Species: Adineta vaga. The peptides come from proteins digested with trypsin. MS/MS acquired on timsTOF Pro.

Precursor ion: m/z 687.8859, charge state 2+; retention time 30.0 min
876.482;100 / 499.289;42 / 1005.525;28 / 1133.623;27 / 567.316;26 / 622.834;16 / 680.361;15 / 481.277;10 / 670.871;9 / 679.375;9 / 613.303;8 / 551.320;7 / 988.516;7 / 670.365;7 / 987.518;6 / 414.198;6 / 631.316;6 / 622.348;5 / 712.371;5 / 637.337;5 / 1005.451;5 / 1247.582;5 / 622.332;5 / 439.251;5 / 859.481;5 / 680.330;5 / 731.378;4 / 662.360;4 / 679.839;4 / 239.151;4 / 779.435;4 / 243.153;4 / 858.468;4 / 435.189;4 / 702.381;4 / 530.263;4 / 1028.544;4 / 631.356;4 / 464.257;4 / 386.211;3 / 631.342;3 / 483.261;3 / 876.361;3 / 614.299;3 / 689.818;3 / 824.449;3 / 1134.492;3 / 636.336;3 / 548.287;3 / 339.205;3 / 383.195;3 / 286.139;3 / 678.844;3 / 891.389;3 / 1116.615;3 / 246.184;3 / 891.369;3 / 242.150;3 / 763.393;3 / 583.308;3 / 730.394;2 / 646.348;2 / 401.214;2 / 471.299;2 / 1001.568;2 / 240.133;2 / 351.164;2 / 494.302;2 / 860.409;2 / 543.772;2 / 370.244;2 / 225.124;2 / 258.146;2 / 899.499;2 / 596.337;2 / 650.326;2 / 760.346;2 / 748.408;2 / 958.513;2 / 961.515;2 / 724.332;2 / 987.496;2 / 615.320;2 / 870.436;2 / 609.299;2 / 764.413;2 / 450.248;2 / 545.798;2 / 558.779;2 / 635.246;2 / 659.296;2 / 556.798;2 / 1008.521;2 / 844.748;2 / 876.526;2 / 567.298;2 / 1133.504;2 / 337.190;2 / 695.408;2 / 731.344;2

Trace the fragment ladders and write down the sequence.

Taking the precursor at m/z 687.8859 with its charge of 2+, we get a neutral mass of 1373.757 Da.

y series read C-terminus first; origin at water plus a proton (19.018):
y2 246.184: +227.166 = possibly K + V (order not shown)
y4 494.302: +248.118 = possibly F + T (order not shown)
y5 551.320: +57.018 = G
y6 680.361: +129.041 = E
y7 779.435: +99.074 = V
y8 876.482: +97.047 = P
y9 1005.525: +129.043 = E
y10 1133.623: +128.098 = K
From the last y ion to the whole peptide (MH+): 241.14 = possibly L/I + Q (order not shown)

b series, read from the N-terminus, starting from a proton (1.007):
b2 242.150: +241.143 = possibly L/I + Q (order not shown)
b3 370.244: +128.094 = K
b4 499.289: +129.045 = E
b5 596.337: +97.048 = P
b6 695.408: +99.071 = V
b7 824.449: +129.041 = E
b9 1028.544: +204.095 = possibly F + G (order not shown)
Subtract the last b ion from the whole peptide (MH+, less water): 328.21 = residues left unassigned

From b 1028.544, y 494.302 and the neutral mass: 147.07 = F
From b 1028.544, y 246.184 and the neutral mass: 101.04 = T

The steps fix [gap 241.143]KEPVEGFT[gap 227.166], where a mass stands for residues that they leave open.

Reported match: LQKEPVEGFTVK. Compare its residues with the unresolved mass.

241.143 = LQ (calculated 241.143)
227.166 = VK (calculated 227.163)
The whole peptide comes to 1373.755 Da, against 1373.757 measured.

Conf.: secure
What each peak is:
876.482 y8
499.289 b4
1005.525 y9
1133.623 y10
567.316 y10 2+
622.834 y11-NH3 2+
680.361 y6
481.277 b4-H2O
679.375 parent-NH3 2+
551.320 y5
988.516 y9-H2O isotope
987.518 y9-H2O
622.332 y11-H2O 2+
662.360 y6-H2O
779.435 y7
858.468 y8-H2O
435.189 internal EGFT
530.263 internal PVEGF
1028.544 b9
631.342 y11 2+
824.449 b7
339.205 b6-H2O 2+
383.195 internal PVEG
286.139 internal VEG
246.184 y2
242.150 b2
240.133 internal KE-H2O
494.302 y4
370.244 b3
225.124 b2-NH3
258.146 internal KE
596.337 b5
695.408 b6